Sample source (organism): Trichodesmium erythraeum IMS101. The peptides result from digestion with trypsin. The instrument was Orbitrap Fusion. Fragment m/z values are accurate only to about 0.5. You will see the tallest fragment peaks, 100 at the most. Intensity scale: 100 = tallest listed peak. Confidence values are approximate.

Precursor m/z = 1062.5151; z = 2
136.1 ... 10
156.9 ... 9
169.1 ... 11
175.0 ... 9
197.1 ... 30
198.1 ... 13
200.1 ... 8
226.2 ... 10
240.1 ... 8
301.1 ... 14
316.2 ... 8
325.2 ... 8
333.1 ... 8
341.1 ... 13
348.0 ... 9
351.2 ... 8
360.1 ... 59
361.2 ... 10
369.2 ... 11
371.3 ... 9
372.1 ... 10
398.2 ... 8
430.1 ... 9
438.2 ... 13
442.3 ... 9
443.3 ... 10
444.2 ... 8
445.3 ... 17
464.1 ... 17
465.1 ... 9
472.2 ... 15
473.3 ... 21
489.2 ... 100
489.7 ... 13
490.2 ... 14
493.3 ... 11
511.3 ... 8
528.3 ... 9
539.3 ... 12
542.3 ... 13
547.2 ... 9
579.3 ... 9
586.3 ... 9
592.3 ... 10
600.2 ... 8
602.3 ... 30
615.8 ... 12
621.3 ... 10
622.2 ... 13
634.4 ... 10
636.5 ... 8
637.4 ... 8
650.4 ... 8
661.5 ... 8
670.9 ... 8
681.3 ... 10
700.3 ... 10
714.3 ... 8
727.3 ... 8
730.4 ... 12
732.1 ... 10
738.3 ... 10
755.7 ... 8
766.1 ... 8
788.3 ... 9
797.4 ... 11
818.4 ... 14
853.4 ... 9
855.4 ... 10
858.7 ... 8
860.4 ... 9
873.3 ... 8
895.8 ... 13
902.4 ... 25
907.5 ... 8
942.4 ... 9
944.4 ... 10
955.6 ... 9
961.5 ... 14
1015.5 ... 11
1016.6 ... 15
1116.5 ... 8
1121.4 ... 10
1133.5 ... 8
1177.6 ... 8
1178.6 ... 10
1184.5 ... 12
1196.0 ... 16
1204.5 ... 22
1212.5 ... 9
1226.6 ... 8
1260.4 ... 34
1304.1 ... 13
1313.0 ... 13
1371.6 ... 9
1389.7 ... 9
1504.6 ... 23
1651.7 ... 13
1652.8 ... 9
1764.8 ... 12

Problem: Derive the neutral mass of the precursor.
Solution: 2123.016 Da, where the mass equals 2 times (m/z − 1.00728).

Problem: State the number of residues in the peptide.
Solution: Residue count: 18.

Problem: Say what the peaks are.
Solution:
175.0 → y1
489.2 → y4
602.3 → y5
788.3 → y6
902.4 → y7
1015.5 → y8
1116.5 → y9
1260.4 → y11
1389.7 → y12
1504.6 → y13
1651.7 → y14
1764.8 → y15
197.1 → b2
360.1 → b3
473.3 → b4
472.2 → y4-NH3
1371.6 → y12-H2O
1204.5 → b11-H2O
169.1 → a2
592.3 → a5
136.1 → Imm-Y
361.2 → b3 iso1
1652.8 → y14 iso1

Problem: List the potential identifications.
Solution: PVYLFDEGSTINWIPC(cam)GR
How sure: near certain, 99%

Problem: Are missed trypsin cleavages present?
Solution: No.